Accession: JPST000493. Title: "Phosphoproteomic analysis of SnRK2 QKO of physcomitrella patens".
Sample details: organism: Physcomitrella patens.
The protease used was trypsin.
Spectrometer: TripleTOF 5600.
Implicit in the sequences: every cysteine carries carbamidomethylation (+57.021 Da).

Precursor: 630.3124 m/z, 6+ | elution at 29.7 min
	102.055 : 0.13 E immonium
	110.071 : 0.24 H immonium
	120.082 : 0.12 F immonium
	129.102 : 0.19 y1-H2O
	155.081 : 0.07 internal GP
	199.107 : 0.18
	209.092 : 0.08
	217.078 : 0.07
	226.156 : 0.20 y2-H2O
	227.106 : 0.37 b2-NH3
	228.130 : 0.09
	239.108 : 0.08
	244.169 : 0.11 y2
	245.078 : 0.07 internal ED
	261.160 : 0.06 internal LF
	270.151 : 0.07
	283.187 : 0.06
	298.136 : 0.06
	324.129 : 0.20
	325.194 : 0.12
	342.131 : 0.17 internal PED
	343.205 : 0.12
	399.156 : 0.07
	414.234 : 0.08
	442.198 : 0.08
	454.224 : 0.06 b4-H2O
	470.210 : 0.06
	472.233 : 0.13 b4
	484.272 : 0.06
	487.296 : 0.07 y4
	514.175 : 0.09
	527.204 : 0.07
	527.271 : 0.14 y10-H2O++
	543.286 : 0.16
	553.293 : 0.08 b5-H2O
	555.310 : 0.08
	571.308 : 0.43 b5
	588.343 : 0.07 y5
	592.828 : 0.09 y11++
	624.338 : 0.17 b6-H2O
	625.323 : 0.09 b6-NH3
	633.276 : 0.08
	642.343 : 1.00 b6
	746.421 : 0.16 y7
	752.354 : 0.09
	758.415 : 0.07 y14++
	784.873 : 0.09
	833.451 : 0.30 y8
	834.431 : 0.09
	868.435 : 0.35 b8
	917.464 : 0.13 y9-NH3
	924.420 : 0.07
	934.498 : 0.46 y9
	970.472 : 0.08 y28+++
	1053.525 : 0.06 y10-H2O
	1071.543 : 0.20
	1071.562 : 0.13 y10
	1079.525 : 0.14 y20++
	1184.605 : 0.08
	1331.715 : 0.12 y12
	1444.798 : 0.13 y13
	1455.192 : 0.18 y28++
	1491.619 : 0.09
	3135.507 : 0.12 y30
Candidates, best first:
1) DKVEVAPEPEDGAGPKPDEGDEALFLHTSGTTSRPK (0.90)
Mods: none | Chemical formula: C162H254N44O60 | Monoisotopic mass: 3775.8177 Da | Precursor mass error: +3.5 ppm | Bond coverage: 16 of 35 | Observed mass: 3775.831 Da